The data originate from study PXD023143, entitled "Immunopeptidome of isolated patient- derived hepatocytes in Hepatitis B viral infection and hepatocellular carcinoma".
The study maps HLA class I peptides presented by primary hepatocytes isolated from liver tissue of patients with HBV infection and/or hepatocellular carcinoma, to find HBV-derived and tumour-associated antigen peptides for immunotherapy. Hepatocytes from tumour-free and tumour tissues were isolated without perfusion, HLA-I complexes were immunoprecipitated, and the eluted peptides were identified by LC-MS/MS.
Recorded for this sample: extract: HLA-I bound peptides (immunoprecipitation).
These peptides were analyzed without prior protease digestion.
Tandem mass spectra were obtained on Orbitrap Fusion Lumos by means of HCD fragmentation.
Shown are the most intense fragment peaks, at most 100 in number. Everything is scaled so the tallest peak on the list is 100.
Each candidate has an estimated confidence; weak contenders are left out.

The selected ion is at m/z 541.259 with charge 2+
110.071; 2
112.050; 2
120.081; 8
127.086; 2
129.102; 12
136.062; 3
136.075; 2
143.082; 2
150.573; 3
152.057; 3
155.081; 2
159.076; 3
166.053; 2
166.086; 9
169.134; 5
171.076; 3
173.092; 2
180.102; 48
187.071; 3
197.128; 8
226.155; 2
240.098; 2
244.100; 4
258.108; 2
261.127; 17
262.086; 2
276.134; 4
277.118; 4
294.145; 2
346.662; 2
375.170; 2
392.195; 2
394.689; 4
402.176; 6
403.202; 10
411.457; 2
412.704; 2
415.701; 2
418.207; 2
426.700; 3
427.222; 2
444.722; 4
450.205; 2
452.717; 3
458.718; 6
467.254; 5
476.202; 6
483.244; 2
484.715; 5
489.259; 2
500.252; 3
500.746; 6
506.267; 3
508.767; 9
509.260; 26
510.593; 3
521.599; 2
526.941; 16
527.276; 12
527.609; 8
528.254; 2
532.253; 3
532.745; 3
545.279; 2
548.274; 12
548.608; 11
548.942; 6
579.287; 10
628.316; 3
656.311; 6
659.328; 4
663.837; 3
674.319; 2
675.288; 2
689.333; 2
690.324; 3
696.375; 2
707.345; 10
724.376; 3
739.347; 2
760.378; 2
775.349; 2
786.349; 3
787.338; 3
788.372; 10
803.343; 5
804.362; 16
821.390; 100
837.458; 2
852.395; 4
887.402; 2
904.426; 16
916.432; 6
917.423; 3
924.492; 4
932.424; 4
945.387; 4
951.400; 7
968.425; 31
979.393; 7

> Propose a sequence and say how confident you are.
IM[Oxidation]NQREQF [0.99]

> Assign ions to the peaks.
y1 at 166.086 | y2 at 294.145 | y4 at 579.287 | y5 at 707.345 | y6 at 821.390 | y7 at 968.425 | y7++ at 484.715 | b2 at 261.127 | b3 at 375.170 | b5 at 659.328 | b6 at 788.372 | b6++ at 394.689 | b7 at 916.432 | b7++ at 458.718 | y2-H2O at 276.134 | y2-NH3 at 277.118 | y5-H2O at 689.333 | y5-NH3 at 690.324 | y6-NH3 at 804.362 | y7-CH4SO at 904.426 | y7-NH3 at 951.400 | y7-CH4SO++ at 452.717 | y7-NH3++ at 476.202 | b2-CH4SO at 197.128 | b6-CH4SO at 724.376 | b7-NH3++ at 450.205 | a6 at 760.378 | parent-CH4SO++ at 509.260 | parent-H2O++ at 532.253 | parent-NH3++ at 532.745 | internal-EQ-H2O at 240.098 | internal-EQ at 258.108 | internal-M[Oxidation]N at 262.086 | internal-NQRE at 528.254 | immonium F at 120.081

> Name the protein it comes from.
Hydroxymethylglutaryl-CoA synthase, mitochondrial (HMGCS2, P54868), residues 463 to 470.

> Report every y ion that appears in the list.
y1, y2, y4, y5, y6 and y7.

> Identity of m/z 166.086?
Ion y1 is the peak at m/z 166.086: the last residue (F), charge 1+.

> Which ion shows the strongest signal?
The identity of the m/z 821.390 peak is y6: the last 6 residues (NQREQF), charge 1+.